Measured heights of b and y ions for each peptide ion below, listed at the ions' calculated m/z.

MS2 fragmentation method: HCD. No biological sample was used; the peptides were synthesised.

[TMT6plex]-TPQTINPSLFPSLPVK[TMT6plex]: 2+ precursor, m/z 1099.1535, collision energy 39
{331.218, 529} [b1] {376.276, 509} [y1] {475.344, 30} [y2] {556.329, 130} [b3] {572.397, 999} [y3] {657.377, 250} [b4]
{685.481, 110} [y4] {714.427, 20} [y11 2+] {770.461, 170} [b5] {772.513, 30} [y5] {869.566, 350} [y6] {884.504, 230} [b6]
{885.522, 50} [y14 2+] {981.557, 10} [b7] {1016.634, 80} [y7] {1068.589, 50} [b8] {1129.718, 20} [y8] {1181.673, 50} [b9]
{1313.803, 60} [y10] {1328.741, 40} [b10] {1427.846, 10} [y11]

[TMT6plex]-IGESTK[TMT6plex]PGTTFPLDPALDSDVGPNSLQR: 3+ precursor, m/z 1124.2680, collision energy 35
{175.119, 70} [y1] {303.178, 20} [y2] {343.254, 130} [b1] {400.276, 40} [b2] {416.262, 20} [y3] {503.294, 40} [y4]
{529.318, 110} [b3] {537.832, 210} [b6 2+] {586.358, 10} [b7 2+] {614.869, 60} [b8 2+] {616.350, 40} [b4] {617.337, 10} [y5]
{665.393, 150} [b9 2+] {714.389, 80} [y6] {715.916, 330} [b10 2+] {717.398, 50} [b5] {734.873, 30} [y14 2+] {771.411, 210} [y7]
{789.451, 420} [b11 2+] {837.977, 40} [b12 2+] {870.479, 509} [y8] {894.519, 100} [b13 2+] {897.455, 20} [y17 2+] {952.032, 729} [b14 2+]
{985.506, 50} [y9] {1000.559, 10} [b15 2+] {1036.077, 40} [b16 2+] {1072.538, 430} [y10] {1074.656, 170} [b6] {1092.620, 20} [b17 2+]
{1150.133, 30} [b18 2+] {1187.565, 160} [y11] {1228.730, 20} [b8] {1251.162, 30} [b20 2+] {1300.649, 100} [y12] {1329.778, 30} [b9]
{1371.686, 70} [y13] {1421.743, 20} [y25 2+] {1430.826, 40} [b10] {1468.739, 999} [y14] {1514.775, 20} [y27 2+] {1577.894, 60} [b11]
{1583.766, 80} [y15] {1598.843, 10} [b27 2+] {1674.947, 10} [b12] {1696.850, 20} [y16] {1793.903, 130} [y17] {1903.058, 30} [b14]
{1940.971, 20} [y18]

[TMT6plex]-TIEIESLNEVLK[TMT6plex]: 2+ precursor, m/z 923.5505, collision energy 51
{331.218, 999} [b1] {376.276, 270} [y1] {444.302, 430} [b2] {489.360, 120} [y2] {573.345, 999} [b3] {588.428, 30} [y3]
{686.429, 200} [b4] {717.471, 10} [y4] {815.471, 210} [b5] {902.503, 100} [b6] {1129.630, 10} [b8]

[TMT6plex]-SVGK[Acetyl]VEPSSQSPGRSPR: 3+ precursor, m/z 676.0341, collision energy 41
{175.119, 290} [y1] {258.156, 20} [y4 2+] {272.172, 240} [y2] {317.202, 460} [b1] {322.202, 180} [b4 2+] {335.193, 160} [y6 2+]
{359.204, 190} [y3] {371.737, 40} [b5 2+] {378.709, 70} [y7 2+] {416.271, 220} [b2] {442.738, 30} [y8 2+] {473.292, 230} [b3]
{486.254, 50} [y9 2+] {515.305, 20} [y4] {529.771, 20} [y10 2+] {572.326, 10} [y5] {578.297, 480} [y11 2+] {642.818, 30} [y12 2+]
{643.398, 999} [b4] {669.379, 80} [y6] {692.352, 30} [y13 2+] {742.466, 310} [b5] {756.411, 50} [y7] {777.405, 10} [y14 2+]
{805.916, 40} [y15 2+] {855.450, 30} [y16 2+] {871.509, 260} [b6] {926.492, 30} [b16 2+] {971.502, 20} [y9] {1058.534, 20} [y10]
{1155.587, 60} [y11] {1284.629, 20} [y12]

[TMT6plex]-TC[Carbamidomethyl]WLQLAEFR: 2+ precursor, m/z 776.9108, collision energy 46
{175.119, 949} [y1] {322.187, 989} [y2] {331.218, 440} [b1] {451.230, 80} [y3] {491.249, 999} [b2] {522.267, 110} [y4]
{635.351, 110} [y5] {677.328, 979} [b3] {763.410, 120} [y6] {790.412, 549} [b4] {876.494, 90} [y7] {918.471, 460} [b5]
{1031.555, 60} [b6] {1062.573, 50} [y8] {1102.592, 20} [b7] {1222.604, 40} [y9]

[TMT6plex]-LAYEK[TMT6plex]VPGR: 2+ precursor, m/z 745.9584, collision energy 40
{175.119, 709} [y1] {232.140, 60} [y2] {329.193, 989} [y3] {343.254, 999} [b1] {414.291, 639} [b2] {428.262, 240} [y4]
{532.331, 549} [b5 2+] {539.316, 50} [y7 2+] {574.835, 80} [y8 2+] {577.355, 360} [b3] {581.865, 420} [b6 2+] {658.903, 70} [b8 2+]
{706.397, 529} [b4] {785.519, 500} [y5] {914.562, 180} [y6] {1063.655, 340} [b5] {1077.625, 330} [y7] {1148.662, 769} [y8]
{1162.724, 190} [b6]

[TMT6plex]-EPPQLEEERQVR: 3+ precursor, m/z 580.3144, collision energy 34
{175.119, 649} [y1] {274.187, 80} [y2] {279.677, 509} [y4 2+] {344.198, 769} [y5 2+] {359.213, 999} [b1] {402.246, 100} [y3]
{408.720, 370} [y6 2+] {456.266, 490} [b2] {473.241, 30} [y7 2+] {529.783, 40} [y8 2+] {558.347, 30} [y4] {593.812, 20} [y9 2+]
{642.339, 90} [y10 2+] {669.349, 70} [b9 2+] {681.377, 250} [b4] {687.390, 10} [y5] {690.865, 799} [y11 2+] {733.378, 90} [b10 2+]
{782.912, 130} [b11 2+] {794.461, 40} [b5] {816.432, 10} [y6] {923.504, 40} [b6] {1052.546, 40} [b7] {1181.589, 20} [b8]

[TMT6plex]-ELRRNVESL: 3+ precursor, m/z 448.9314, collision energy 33
{132.102, 400} [y1] {219.134, 400} [y2] {359.213, 599} [b1] {437.249, 500} [y7 2+] {493.791, 999} [y8 2+] {563.830, 100} [b7 2+]